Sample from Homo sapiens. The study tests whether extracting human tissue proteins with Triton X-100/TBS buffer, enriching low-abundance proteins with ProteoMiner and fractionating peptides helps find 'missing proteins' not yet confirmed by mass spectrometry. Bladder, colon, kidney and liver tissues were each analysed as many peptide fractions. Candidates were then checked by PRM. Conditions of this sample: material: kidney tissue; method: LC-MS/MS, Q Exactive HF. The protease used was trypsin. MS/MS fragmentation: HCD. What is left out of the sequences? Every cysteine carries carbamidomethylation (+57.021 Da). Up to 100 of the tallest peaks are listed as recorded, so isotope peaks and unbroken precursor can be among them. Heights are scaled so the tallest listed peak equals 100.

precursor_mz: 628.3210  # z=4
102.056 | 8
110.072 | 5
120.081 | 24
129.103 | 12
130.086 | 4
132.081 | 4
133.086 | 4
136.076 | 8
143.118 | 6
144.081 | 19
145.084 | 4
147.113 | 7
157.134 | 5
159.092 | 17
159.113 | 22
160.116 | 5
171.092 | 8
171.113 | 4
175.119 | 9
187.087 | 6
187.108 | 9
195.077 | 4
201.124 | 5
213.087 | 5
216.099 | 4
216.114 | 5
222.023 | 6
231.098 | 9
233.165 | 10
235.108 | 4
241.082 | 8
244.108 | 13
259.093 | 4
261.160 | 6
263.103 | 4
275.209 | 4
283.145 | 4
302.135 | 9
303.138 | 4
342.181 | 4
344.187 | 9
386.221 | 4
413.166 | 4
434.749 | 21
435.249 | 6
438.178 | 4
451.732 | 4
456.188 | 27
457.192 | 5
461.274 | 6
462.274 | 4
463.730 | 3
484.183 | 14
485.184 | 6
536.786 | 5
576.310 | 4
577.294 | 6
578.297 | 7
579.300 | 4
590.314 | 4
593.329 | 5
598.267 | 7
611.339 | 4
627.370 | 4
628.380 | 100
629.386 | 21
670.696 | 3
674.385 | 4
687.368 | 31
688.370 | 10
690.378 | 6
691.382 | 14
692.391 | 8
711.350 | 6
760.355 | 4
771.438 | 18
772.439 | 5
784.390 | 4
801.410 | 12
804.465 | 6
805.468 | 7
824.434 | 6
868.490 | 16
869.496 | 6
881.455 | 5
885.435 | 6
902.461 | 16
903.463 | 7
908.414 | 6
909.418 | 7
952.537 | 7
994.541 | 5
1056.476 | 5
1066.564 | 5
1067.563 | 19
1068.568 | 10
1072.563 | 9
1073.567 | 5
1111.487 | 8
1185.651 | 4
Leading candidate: EEGWLAEHM(ox)LILGITNPEGEKK - strong, 90%
Modified residues: oxidation on M9
Elemental formula: C111H176N28O36S
Calculated monoisotopic mass: 2509.2523 Da
Precursor error: +1.0 ppm
Protein: Phosphoenolpyruvate carboxykinase, cytosolic [GTP] (PCK1, P35558)
Location: 257-278
Organism: Homo sapiens
Order not fixed by the main ion series: G3-I11, G13-I14, G19-E20
Annotation:
- 147.11: y1
- 275.21: y2
- 461.27: y4
- 590.31: y5
- 687.37: y6
- 344.19: y6 2+
- 801.41: y7
- 902.46: y8
- 451.73: y8 2+
- 1072.56: y10
- 536.79: y10 2+
- 1185.65: y11
- 593.33: y11 2+
- 259.09: b2
- 129.10: y1-H2O
- 130.09: y1-NH3
- 784.39: y7-NH3
- 885.44: y8-NH3
- 241.08: b2-H2O
- 484.18: b4-H2O
- 102.06: a1
- 231.10: a2
- 413.17: int. PEGE
- 485.18: int. AEHM(ox)
- 110.07: H immonium
- 159.09: W immonium
- 462.27: y4 isotope
- 688.37: y6 isotope
- 903.46: y8 isotope
- 1073.57: y10 isotope